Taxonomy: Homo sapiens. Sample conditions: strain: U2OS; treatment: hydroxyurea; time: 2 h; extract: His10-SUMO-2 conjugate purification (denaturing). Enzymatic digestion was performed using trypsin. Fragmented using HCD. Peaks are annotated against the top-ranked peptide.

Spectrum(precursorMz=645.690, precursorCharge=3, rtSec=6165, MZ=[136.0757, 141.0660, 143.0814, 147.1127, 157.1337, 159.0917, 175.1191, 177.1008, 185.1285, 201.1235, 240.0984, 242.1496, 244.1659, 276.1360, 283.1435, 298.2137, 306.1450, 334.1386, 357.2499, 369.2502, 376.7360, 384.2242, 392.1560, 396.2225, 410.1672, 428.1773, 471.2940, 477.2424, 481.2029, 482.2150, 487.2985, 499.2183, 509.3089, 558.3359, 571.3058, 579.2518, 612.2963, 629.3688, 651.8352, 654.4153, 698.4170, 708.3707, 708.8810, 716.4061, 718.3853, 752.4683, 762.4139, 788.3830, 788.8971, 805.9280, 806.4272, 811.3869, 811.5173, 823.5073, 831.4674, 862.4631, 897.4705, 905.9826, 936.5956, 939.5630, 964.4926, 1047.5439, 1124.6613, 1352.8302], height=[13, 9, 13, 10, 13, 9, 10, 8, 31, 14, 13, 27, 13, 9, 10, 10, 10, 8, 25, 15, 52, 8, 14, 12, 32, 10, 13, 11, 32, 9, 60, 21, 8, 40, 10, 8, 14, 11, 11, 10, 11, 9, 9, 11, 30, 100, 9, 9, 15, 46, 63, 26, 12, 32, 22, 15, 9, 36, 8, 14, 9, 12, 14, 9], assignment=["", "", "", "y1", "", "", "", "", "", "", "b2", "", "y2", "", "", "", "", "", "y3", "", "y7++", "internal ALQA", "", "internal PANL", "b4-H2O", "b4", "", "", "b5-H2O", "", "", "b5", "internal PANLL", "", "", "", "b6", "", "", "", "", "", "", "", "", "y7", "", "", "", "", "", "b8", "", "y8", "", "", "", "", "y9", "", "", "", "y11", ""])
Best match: (pyro)-QQSTALQASTLAPANLLPK
How sure: firm, 98%
Other contenders: none
Modifications: cyclisation to pyroglutamate on the N-terminus; Elemental formula: C85H143N23O28; Explained intensity: 36%; Bonds covered: 11 of 18; Organism: Homo sapiens